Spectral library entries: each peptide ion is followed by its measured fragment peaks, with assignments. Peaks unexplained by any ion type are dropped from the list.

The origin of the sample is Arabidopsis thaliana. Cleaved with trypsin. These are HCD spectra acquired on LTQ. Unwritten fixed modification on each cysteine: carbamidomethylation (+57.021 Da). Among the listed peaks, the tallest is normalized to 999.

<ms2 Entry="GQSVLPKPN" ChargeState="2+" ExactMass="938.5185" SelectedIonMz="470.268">
<MZ>101.071 158.092 169.061 186.087 213.087 230.114 255.109 273.119 455.262 568.347 754.451</MZ>
<abundance>201 206 454 652 160 999 284 160 783 275 190</abundance>
<ion>"Q immonium" "a2+" "b2-NH3+" "b2+" "y2-NH3+" "y2+" "b3-H2O+" "b3+" "y4+" "y5+" "y7+"</ion>
</ms2>
Probability: 99%

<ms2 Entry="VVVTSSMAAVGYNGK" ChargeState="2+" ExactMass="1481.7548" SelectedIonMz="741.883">
<MZ>129.102 130.086 136.075 147.112 171.149 173.128 183.112 199.144 201.123 204.134 278.113 298.211 300.194 301.149 318.177 399.259 481.239 521.238 538.260 637.328 708.367 779.402 910.445 997.476 1084.507 1185.552 1284.625</MZ>
<abundance>133 44 371 95 770 130 50 999 228 94 204 159 49 55 173 70 98 53 428 191 213 213 99 128 170 218 150</abundance>
<ion>"y1-H2O+" "y1-NH3+" "Y immonium" "y1+" "a2+" "internal-VT-CO" "internal-VT-H2O" "b2+" "internal-VT" "y2+" "internal-YN" "b3+" "internal-VVT" "y3-NH3+" "y3+" "b4+" "y4+" "y5-NH3+" "y5+" "y6+" "y7+" "y8+" "y9+" "y10+" "y11+" "y12+" "y13+"</ion>
</ms2>
Probability: 99%

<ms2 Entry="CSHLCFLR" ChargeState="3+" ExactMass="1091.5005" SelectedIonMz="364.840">
<MZ>110.071 120.081 133.043 158.092 175.119 271.175 288.202 367.117 385.129 423.223 435.270 498.211 595.301 708.385</MZ>
<abundance>175 999 115 34 217 38 210 36 46 42 159 43 116 93</abundance>
<ion>"H immonium" "F immonium" "a1+" "y1-NH3+" "y1+" "y2-NH3+" "y2+" "b3-H2O+" "b3+" "y6++" "y3+" "b4+" "y4+" "y5+"</ion>
</ms2>
Probability: 99%

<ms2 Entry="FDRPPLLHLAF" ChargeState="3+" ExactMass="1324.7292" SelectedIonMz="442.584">
<MZ>110.071 120.081 157.133 166.086 185.129 210.104 223.155 235.106 237.123 251.149 258.631 272.134 307.157 364.234 419.201 435.268 487.264 488.771 516.252 532.321 545.314 580.834 589.835 726.393 811.475 839.475</MZ>
<abundance>488 999 26 217 35 17 28 23 59 84 23 18 20 61 45 17 18 173 41 18 26 16 37 31 33 182</abundance>
<ion>"H immonium" "F immonium" "internal-LA-CO" "y1+" "internal-LA" "b3++" "internal-LH-CO" "a2+" "y2+" "internal-LH" "b4++" "internal-DR" "b5++" "internal-LLH" "b3+" "internal-LHLA" "y4+" "b8++" "b4+" "y9++" "b9++" "b10++" "y10++" "b6+" "a7+" "b7+"</ion>
</ms2>
Probability: 99%

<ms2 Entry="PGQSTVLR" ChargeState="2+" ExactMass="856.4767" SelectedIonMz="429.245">
<MZ>101.071 127.086 155.081 158.092 175.118 255.144 283.141 288.202 343.202 420.240 420.731 488.315 575.352 703.407 760.428</MZ>
<abundance>345 293 532 118 831 158 198 160 127 278 130 119 505 329 999</abundance>
<ion>"Q immonium" "a2+" "b2+" "y1-NH3+" "y1+" "a3+" "b3+" "y2+" "y6-H2O++" "precursor-H2O++" "precursor-NH3++" "y4+" "y5+" "y6+" "y7+"</ion>
</ms2>
Probability: 99%